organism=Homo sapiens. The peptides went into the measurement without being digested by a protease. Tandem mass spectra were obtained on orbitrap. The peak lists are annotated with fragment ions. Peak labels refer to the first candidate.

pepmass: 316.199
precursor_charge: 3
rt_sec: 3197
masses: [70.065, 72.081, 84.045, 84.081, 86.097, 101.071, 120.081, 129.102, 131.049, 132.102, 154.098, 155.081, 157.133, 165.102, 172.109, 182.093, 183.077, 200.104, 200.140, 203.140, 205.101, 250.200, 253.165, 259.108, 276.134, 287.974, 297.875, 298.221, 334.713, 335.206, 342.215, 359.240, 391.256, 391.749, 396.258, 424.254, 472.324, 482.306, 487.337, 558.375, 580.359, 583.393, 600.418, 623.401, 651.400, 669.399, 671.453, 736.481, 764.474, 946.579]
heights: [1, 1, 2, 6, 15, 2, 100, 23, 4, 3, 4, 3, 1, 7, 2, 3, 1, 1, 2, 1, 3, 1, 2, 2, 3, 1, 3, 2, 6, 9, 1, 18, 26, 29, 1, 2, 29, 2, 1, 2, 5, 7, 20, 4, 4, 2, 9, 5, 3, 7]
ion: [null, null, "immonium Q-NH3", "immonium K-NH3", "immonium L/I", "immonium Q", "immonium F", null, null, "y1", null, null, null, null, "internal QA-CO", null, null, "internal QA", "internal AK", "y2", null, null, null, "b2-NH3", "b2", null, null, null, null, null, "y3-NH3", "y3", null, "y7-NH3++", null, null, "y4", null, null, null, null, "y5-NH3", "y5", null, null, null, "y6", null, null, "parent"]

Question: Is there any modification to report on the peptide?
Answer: The answer is no.

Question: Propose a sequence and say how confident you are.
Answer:
1) FQAKIRAL: firm, 99%

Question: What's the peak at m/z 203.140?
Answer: m/z 203.140 is y2: the last 2 residues (AL), charge 1+.

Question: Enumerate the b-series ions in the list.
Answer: b2.